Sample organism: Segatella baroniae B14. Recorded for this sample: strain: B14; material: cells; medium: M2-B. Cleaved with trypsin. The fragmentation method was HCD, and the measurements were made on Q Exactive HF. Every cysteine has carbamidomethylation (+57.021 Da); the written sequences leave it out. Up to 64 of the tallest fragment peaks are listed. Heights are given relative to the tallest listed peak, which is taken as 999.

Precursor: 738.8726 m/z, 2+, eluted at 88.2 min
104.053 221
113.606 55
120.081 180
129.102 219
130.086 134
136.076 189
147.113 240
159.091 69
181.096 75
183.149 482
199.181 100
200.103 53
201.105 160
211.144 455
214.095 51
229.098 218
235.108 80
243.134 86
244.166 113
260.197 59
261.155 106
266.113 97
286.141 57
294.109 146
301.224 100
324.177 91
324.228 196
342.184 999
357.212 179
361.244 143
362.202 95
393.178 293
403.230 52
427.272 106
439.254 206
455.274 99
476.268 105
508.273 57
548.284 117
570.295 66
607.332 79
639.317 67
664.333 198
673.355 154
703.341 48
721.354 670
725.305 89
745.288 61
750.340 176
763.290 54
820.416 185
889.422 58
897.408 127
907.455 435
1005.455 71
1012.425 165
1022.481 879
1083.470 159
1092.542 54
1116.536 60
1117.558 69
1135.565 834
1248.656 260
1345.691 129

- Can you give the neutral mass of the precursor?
  1475.731 Da [(m/z − 1.00728) × 2].

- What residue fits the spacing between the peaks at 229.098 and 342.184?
  Gap: 113.086 | Match: leucine or isoleucine (L/I) | Residue mass: 113.084

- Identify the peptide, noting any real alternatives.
  MPIIDSVGGMDTIK
Confidence: confident
Other candidates: n/a

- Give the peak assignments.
  104.05 = imm M; 129.10 = y1-H2O; 130.09 = y1-NH3; 147.11 = y1; 183.15 = internal PI-CO; 201.11 = a2; 211.14 = internal PI; 229.10 = b2; 260.20 = y2; 324.18 = b3-H2O; 324.23 = internal PII; 342.18 = b3; 361.24 = y3; 439.25 = internal PIID; 476.27 = y4; 570.30 = b5; 639.32 = b6-H2O; 664.33 = y6; 673.36 = y13²⁺; 703.34 = y7-H2O; 721.35 = y7; 820.42 = y8; 907.46 = y9; 1005.46 = y10-NH3; 1022.48 = y10; 1117.56 = y11-H2O; 1135.57 = y11; 1248.66 = y12; 1345.69 = y13

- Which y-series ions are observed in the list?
  y1, y2, y3, y4, y6, y7, y8, y9, y10, y11, y12 and y13.

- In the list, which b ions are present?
  b2, b3 and b5.